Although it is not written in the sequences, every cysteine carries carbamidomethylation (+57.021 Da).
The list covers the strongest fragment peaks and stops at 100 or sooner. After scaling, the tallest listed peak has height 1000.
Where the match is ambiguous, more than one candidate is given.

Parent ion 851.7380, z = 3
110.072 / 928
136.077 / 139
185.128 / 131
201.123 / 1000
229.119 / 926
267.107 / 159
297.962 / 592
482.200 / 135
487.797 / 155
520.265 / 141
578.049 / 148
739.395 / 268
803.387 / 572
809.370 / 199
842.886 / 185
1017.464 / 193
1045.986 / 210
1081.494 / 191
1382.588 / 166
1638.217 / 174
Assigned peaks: 185.128 is y1+, 803.387 is y6+, 520.265 is y8++, 229.119 is b2+, 809.370 is b8+, 739.395 is y6-CH4SO+, 201.123 is a2+, 267.107 is HE internal, 110.072 is immonium H, 136.077 is immonium Y
Candidate sequences:
* EVVAGSHELGQDYEHVTM(ox)LQER(+10)	60%
Measured neutral mass: 2552.192 Da

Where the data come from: The sample: organism: Homo sapiens; hepatitis C virus; strain: Huh7.5; material: cell lysate streptavidin pull-down; extract: biotinylated proteins, streptavidin enrichment, in-gel trypsin digest. Digest: trypsin. Acquisition details: instrument Q Exactive, fragmentation HCD.